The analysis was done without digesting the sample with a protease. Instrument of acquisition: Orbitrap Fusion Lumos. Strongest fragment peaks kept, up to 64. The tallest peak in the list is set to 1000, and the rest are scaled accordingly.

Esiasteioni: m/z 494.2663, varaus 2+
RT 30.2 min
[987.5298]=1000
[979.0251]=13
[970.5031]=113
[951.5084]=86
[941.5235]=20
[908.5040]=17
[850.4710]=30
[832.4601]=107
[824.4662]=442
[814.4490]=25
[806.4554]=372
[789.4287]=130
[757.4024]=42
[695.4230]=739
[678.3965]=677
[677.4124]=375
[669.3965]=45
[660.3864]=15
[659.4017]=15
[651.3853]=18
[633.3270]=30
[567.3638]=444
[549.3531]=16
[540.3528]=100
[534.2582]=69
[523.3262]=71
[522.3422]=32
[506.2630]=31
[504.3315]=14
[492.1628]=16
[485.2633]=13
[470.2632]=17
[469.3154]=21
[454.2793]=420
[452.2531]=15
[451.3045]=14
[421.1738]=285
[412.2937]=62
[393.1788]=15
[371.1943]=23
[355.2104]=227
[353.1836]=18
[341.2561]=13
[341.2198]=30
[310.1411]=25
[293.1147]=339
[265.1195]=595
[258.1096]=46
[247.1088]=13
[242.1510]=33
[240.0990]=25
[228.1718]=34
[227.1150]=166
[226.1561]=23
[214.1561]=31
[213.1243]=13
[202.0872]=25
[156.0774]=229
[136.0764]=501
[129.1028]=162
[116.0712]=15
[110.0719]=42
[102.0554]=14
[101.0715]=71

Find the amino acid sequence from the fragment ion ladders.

With m/z 494.2663 and charge 2+, the precursor has a neutral mass of 986.518 Da.

y ladder, starting at 19.018 for water plus a proton, read from the C-terminus:
y1 156.0774: +137.0596 = H
y2 227.1150: +71.0376 = A
y3 355.2104: +128.0954 = K
y4 454.2793: +99.0689 = V
y5 567.3638: +113.0845 = L/I
y6 695.4230: +128.0592 = Q
y7 824.4662: +129.0432 = E
Intact peptide (MH+) less the final y ion: 163.06 = Y

b series, reading in from the N-terminus, initial value a proton (1.007):
b2 293.1147: +292.1074 = a gap that could be E + Y
b3 421.1738: +128.0591 = Q
b4 534.2582: +113.0844 = L/I
b5 633.3270: +99.0688 = V
b7 832.4601: +199.1331 = a gap that could be A + K
Beyond the last b ion, up to the whole peptide (MH+, less water): 137.05 = H

So the match is YEQIVKAH, and its mass works out to 986.519 Da. The steps do not tell L from I, so the letters chosen there are not shown by the ladders.

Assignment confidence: very strong
Identified fragments: 101.0715 (imm(Q)); 102.0554 (imm(E)); 110.0719 (imm(H)); 136.0764 (imm(Y)); 156.0774 (y1); 214.1561 (int. QI-CO); 227.1150 (y2); 228.1718 (int. VK); 240.0990 (int. EQ-H2O); 242.1510 (int. QI); 258.1096 (int. EQ); 265.1195 (a2); 293.1147 (b2); 341.2198 (int. QIV); 341.2561 (int. IVK); 353.1836 (int. EQI-H2O); 355.2104 (y3); 371.1943 (int. EQI); 393.1788 (a3); 412.2937 (int. IVKA); 421.1738 (b3); 454.2793 (y4); 469.3154 (int. QIVK); 470.2632 (int. EQIV); 485.2633 (precursor-H2O(2+)); 506.2630 (a4); 534.2582 (b4); 567.3638 (y5); 633.3270 (b5); 678.3965 (y6-NH3); 695.4230 (y6); 806.4554 (y7-H2O); 814.4490 (b7-H2O); 824.4662 (y7); 832.4601 (b7); 987.5298 (precursor)